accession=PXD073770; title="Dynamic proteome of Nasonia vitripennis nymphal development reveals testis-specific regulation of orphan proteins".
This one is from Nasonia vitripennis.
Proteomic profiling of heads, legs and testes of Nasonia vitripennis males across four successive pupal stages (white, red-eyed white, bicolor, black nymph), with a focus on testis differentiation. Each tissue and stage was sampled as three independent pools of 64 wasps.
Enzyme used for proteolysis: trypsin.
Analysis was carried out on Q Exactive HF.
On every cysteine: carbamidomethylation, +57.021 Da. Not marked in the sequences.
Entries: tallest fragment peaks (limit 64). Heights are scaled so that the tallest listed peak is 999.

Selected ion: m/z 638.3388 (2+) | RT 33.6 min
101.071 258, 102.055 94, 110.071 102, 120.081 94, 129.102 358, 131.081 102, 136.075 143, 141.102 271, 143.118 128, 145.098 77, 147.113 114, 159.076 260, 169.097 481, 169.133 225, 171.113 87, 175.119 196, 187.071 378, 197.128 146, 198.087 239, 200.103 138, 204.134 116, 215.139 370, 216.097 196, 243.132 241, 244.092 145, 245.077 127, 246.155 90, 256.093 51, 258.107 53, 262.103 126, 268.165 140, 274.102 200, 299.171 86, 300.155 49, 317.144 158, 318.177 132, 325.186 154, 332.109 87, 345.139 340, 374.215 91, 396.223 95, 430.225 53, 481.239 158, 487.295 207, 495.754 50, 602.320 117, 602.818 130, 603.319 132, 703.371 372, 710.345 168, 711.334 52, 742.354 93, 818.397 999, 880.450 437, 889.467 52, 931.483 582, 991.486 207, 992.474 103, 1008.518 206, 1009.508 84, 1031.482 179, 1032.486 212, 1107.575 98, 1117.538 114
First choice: APVQGLTQYNGK 0.99
Theoretical neutral mass: 1274.6619 Da
Precursor mass error: +0.9 ppm
Explained intensity: 34%
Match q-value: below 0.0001
Observed mass: 1274.663 Da
Stretches of unproven order: G5-L6, T7-Q8
Assigned peaks:
101.071 → immonium Q
129.102 → y1-H2O+
136.075 → immonium Y
141.102 → a2+
147.113 → y1+
169.097 → b2+
204.134 → y2+
268.165 → b3+
299.171 → int QGL
318.177 → y3+
325.186 → int PVQ
396.223 → b4+
481.239 → y4+
495.754 → y9-H2O++
602.818 → y11++
603.319 → y11++ M+1
710.345 → y6+
880.450 → y8+
991.486 → y9-NH3+
1008.518 → y9+
1107.575 → y10+
Probable co-eluting peptide: ASGEIDTDIQAR [z=2] - b2+ 159.076, y1+ 175.119, b3+ 216.097, y2+ 246.155, b4+ 345.139, y3+ 374.215, y4+ 487.295, y5+ 602.320, y6+ 703.371, y7+ 818.397, y8+ 931.483